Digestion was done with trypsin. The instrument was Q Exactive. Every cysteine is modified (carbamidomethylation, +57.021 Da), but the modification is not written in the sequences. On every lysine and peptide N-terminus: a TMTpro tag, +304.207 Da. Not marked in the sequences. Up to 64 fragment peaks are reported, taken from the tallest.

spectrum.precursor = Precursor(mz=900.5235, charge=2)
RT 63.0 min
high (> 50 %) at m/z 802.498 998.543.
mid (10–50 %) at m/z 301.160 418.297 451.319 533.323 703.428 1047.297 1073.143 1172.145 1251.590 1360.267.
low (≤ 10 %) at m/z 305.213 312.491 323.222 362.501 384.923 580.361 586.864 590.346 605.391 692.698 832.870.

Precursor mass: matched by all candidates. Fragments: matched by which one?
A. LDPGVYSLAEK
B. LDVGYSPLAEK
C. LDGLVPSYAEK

Candidate C, LDGLVPSYAEK. For the b and y ions, the match counts are 4 for A, 4 for B and 8 for C.

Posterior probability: 0.99
Fragment annotation: y6 (998.54), b5 (802.50), b4 (703.43), b2 (533.32), b1 (418.30), y1 (451.32), b3 (590.35), y2 (580.36), tag ion (305.21)